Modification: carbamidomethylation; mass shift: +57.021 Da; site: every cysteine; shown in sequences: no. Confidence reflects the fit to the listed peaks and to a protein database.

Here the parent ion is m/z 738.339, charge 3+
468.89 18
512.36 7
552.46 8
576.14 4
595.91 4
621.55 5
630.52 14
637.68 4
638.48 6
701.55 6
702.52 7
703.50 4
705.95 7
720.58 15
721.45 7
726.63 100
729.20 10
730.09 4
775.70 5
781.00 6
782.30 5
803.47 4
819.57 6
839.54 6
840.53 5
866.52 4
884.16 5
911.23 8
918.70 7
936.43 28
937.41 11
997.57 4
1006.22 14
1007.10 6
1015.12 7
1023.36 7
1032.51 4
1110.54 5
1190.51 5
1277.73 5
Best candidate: ALDFENLNDASSPGEFLMDK
Assignment confidence: confident, 99%
Could also be: none in contention
Chemical formula: C96H145N23O35S | Calculated mass: 2211.9994 Da | Share of listed intensity explained: 43% | Backbone bonds with an ion: 11 of 19 | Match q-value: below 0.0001 | Measured neutral mass: 2211.995 Da | Order not fixed by the main ion series: A1-L2, D3-F4, N6-L7, N8-D9, F16-K20
Fragment matches: 782.30 = y6, 839.54 = y7, 936.43 = y8, 468.89 = y8++, 512.36 = y9++, 1110.54 = y10, 705.95 = y13++, 819.57 = y15++, 884.16 = y16++, 1015.12 = y18++, 803.47 = b7, 1032.51 = b9, 552.46 = b10++, 1190.51 = b11, 595.91 = b11++, 1277.73 = b12, 781.00 = b15++, 1006.22 = y18-H2O++, 630.52 = b12-H2O++, 937.41 = y8 isotope

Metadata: Organism(s): Magallana gigas. Sample conditions: material: gill mitochondria; extract: phosphoprotein-enriched mitochondrial proteins. Protease for the digest: trypsin. Fragments were measured at unit resolution, so match them within 0.5 m/z.